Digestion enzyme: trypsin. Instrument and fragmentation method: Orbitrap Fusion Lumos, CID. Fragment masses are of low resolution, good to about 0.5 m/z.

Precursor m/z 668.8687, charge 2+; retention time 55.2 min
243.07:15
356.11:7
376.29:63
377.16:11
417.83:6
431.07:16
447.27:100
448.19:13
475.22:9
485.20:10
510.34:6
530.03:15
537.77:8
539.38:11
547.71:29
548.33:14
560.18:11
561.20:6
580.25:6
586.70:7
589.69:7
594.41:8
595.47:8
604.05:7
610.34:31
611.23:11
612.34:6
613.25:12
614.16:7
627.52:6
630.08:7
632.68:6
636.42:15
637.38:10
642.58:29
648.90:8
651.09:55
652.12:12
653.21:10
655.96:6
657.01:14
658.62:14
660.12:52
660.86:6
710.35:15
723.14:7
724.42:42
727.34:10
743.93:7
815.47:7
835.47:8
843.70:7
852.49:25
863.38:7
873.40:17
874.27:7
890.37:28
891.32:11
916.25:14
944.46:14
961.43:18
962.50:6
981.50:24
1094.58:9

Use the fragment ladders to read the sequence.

The precursor, m/z 668.8687 with charge state 2+, has neutral mass 1335.723 Da.

y series (read from the C-terminus; start 19.018, water plus a proton):
y1 376.29: +357.27 = K(+229.16)
y2 447.27: +70.98 = A
y3 610.34: +163.07 = Y
y4 724.42: +114.08 = N
y5 852.49: +128.07 = Q
y6 981.50: +129.01 = E
y7 1094.58: +113.08 = L/I
Between the last y ion and the whole peptide (MH+): 242.15 = a gap that fits E + L/I, or N + Q (order open)

b fragments, read from the N-terminus, starting with one proton (1.007):
b2 243.07: +242.06 = a gap that fits E + L/I, or N + Q (order open)
b3 356.11: +113.04 = L/I
b4 485.20: +129.09 = E
b5 613.25: +128.05 = Q
b6 727.34: +114.09 = N
b7 890.37: +163.03 = Y
b8 961.43: +71.06 = A
Remaining mass between the last b ion and MH+ - H2O: 357.29 = K(+229.16)

So far the sequence reads [242.06]LEQNYAK(tmt), with masses in place of the unread parts. Read L as L or I.

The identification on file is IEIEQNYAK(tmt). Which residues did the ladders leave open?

242.06 Da is IE, whose residues add up to 242.127.
Its calculated mass is 1335.724 Da, and the precursor gives 1335.723.

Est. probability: 99%
Fragment matches:
mz,ion
243.07,b2
356.11,b3
376.29,y1
377.16,y1 isotope
447.27,y2
448.19,y2 isotope
485.20,b4
547.71,y7++
610.34,y3
611.23,y3 isotope
613.25,b5
614.16,b5 isotope
660.12,precursor-H2O++
710.35,b6-NH3
724.42,y4
727.34,b6
852.49,y5
873.40,b7-NH3
874.27,b7-NH3 isotope
890.37,b7
891.32,b7 isotope
944.46,b8-NH3
961.43,b8
962.50,b8 isotope
981.50,y6
1094.58,y7